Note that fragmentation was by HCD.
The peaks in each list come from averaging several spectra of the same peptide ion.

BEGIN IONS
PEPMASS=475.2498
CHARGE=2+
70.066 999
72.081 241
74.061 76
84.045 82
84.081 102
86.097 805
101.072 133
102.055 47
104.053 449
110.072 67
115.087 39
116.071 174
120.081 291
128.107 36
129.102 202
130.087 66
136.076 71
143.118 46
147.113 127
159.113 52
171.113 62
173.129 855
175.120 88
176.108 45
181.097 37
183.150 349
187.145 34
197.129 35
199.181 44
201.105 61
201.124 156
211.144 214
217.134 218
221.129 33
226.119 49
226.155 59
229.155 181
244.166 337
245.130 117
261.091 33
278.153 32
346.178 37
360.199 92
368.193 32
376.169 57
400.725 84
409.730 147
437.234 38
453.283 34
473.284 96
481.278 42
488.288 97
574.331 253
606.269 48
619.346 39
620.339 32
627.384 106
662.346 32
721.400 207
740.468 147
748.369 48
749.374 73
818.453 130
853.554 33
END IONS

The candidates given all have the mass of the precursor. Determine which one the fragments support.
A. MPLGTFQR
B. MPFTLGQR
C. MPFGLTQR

B
Matching b and y ions: 4 for A, 8 for B and 6 for C.

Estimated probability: 0.99
Peaks accounted for:
70.07,P immonium
86.10,L/I immonium
104.05,M immonium
120.08,F immonium
574.33,y5
217.13,int. PF-CO
721.40,y6
409.73,y7^2
101.07,Q immonium
818.45,y7
245.13,int. PF
473.28,y4
360.20,y3
175.12,y1
400.73,y7-H2O^2
84.05,Q-NH3 immonium
74.06,T immonium
171.11,int. LG
201.11,a2
376.17,b3
143.12,int. LG-CO
346.18,int. PFT